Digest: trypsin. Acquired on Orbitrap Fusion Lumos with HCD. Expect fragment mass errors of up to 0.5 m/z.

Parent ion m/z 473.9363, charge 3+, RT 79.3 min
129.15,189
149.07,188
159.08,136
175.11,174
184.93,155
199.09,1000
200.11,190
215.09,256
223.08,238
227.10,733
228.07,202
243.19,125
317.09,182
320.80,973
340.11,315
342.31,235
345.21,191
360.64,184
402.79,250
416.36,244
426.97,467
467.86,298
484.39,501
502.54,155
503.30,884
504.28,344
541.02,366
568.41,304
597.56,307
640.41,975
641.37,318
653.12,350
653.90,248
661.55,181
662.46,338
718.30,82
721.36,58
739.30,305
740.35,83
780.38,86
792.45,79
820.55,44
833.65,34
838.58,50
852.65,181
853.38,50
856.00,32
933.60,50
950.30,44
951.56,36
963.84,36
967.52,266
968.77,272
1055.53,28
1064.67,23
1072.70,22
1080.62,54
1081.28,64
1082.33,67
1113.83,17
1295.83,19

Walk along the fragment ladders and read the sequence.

The neutral mass of the precursor (m/z 473.9363, 3+) is 1418.787 Da.

y series, read from the C-terminus, beginning at water plus a proton (19.018):
y1 175.11: +156.09 = R
y3 345.21: +170.10 = a mass that would fit A + V, or G + L/I
y4 416.36: +71.15 = A
y5 503.30: +86.94 = S
y6 640.41: +137.11 = H
y7 739.30: +98.89 = V
y8 852.65: +113.35 = L/I
y9 967.52: +114.87 = D
y10 1080.62: +113.10 = L/I
What is left from the last y ion to MH+: 339.17 = a gap (residues unknown)

The b series goes from the N-terminus, and its starting value is a proton (1.007):
b2 227.10: +226.09 = a mass that would fit E + P, or L/I + L/I
b3 340.11: +113.01 = L/I
b5 568.41: +228.30 = a mass that would fit D + L/I, or E + V, or M + P, or N + N
b7 780.38: +211.97 = a mass that would fit D + P, or L/I + V

So far the sequence reads (226.09 Da)LLDLVHSA(170.10 Da)R, with masses in place of the unread parts. Each L may be isoleucine.

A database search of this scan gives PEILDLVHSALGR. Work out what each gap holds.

The gap of 226.09 is PE, calculated 226.095.
The gap of 170.10 is LG, calculated 170.106.
Total: 1418.788 Da calculated, 1418.787 Da from the precursor.

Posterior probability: 0.99
Marked peaks:
mz,ion
175.11,y1
199.09,a2
215.09,y2-NH3
227.10,b2
320.80,y6++
340.11,b3
345.21,y3
416.36,y4
426.97,y8++
484.39,y9++
502.54,b9++
503.30,y5
504.28,y5 isotope
541.02,y10++
568.41,b5
597.56,y11++
640.41,y6
641.37,y6 isotope
721.36,y7-H2O
739.30,y7
740.35,y7 isotope
780.38,b7
852.65,y8
967.52,y9
1080.62,y10